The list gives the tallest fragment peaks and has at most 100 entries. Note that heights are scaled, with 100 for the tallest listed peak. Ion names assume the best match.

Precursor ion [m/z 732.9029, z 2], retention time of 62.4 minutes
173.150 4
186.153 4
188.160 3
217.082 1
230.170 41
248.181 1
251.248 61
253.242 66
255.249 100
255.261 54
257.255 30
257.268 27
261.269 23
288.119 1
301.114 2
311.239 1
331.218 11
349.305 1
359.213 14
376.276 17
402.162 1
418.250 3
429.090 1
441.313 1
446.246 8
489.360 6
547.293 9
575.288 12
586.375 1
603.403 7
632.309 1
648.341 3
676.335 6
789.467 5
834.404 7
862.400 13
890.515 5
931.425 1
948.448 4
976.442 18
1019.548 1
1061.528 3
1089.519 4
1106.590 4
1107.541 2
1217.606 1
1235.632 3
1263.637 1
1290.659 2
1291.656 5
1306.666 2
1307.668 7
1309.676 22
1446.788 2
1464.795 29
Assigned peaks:
376.276,y1 +K[TMT6plex]
489.360,y2 +I
603.403,y3 +N
789.467,y5 +GE
890.515,y6 +T
1106.590,y8 +SE
359.213,b1 +[TMT6plex]-E
446.246,b2 +S
575.288,b3 +E
676.335,b4 +T
862.400,b6 +GE
976.442,b7 +N
1089.519,b8 +I
586.375,y3-NH3
331.218,a1
418.250,a2
547.293,a3
648.341,a4
834.404,a6
948.448,a7
1061.528,a8
1464.795,precursor
288.119,int. ETG
301.114,int. GEN
402.162,int. TGEN
230.170,tag ion
Peptide: [TMT6plex]-ESETGENIK[TMT6plex]
Estimated probability: 99%
Runners-up: nothing close
Modified residues: a TMT 6/10/11-plex tag on the N-terminus and a TMT 6/10/11-plex tag on K9
Molecular formula: C56[13C]8H107N13[15N]2O23
Monoisotopic mass: 1463.7873 Da
Error: +2.7 ppm
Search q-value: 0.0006
Precursor neutral mass: 1463.791 Da

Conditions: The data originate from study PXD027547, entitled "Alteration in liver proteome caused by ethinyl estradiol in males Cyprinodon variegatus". The sample was prepared from Cyprinodon variegatus. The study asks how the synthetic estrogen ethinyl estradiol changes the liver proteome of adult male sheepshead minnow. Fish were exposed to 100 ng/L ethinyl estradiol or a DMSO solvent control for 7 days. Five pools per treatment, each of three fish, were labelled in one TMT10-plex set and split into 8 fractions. Recorded for this sample: run type: fraction series; material: liver; sex: male; TMT mix: 5 ethinyl estradiol 100 ng/L pools and 5 solvent control (DMSO) pools; time: 7 days exposure. Protein digestion was performed with trypsin. Instrument for these spectra: LTQ Orbitrap Elite.